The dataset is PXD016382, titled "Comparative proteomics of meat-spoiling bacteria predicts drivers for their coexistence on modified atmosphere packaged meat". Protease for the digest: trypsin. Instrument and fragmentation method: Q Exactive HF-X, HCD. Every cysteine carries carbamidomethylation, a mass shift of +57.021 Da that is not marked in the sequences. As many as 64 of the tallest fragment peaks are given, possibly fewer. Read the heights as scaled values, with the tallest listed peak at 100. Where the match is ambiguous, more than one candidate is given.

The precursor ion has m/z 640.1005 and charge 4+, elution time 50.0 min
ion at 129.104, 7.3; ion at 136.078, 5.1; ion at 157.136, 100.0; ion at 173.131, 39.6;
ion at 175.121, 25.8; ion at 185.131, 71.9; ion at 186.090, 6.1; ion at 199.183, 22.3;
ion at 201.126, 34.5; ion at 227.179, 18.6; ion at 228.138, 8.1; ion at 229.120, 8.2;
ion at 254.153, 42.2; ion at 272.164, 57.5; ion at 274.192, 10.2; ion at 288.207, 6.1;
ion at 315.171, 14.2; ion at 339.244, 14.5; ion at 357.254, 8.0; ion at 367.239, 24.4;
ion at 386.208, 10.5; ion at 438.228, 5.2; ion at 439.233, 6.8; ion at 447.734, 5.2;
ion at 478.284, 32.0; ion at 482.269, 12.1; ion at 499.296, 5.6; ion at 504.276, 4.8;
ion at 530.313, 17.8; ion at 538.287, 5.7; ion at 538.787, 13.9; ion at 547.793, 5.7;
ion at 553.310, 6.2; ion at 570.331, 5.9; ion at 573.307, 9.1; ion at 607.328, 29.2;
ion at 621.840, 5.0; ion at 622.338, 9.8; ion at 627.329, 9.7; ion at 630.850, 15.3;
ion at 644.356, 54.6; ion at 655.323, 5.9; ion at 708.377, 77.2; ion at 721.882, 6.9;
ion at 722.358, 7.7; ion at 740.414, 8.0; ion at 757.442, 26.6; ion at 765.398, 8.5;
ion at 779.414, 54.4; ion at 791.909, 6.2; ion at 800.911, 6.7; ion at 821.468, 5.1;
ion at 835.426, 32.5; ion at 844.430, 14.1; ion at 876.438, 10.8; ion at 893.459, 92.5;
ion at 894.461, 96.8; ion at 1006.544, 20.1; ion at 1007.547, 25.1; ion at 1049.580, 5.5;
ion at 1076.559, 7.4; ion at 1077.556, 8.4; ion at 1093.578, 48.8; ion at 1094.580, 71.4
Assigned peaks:
175.12  y1 +R
288.21  y2 +I
530.31  y4 +NQ
644.36  y5 +N
757.44  y6 +L
227.18  b2 +LI
721.88  b12(2+)
765.40  b13(2+) +S
800.91  b14(2+) +A
844.43  b15(2+) +S
627.33  y5-NH3
740.41  y6-NH3
791.91  b14-H2O(2+)
835.43  b15-H2O(2+)
199.18  a2
136.08  Y immonium
Putative peptide: LIIEKPFGHDYESASILNNQIR
Match confidence: good
PTMs: none | Formula: C115H181N31O35 | Error: +15.3 ppm | Backbone bonds with an ion: 10 of 21 | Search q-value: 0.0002 | Protein's organism: Carnobacterium maltaromaticum | Order not shown by the fragments: I3-E12, N19-Q20
Probably mixed in: ALSLNATEGFVR/2 at m/z 639.35, with b2 185.13, b3 272.16, y2 274.19, y4 478.28, b5 499.30, b6 570.33, y5 607.33, y6 708.38, y7 779.41, y8 893.46, y9 1006.54, y10 1093.58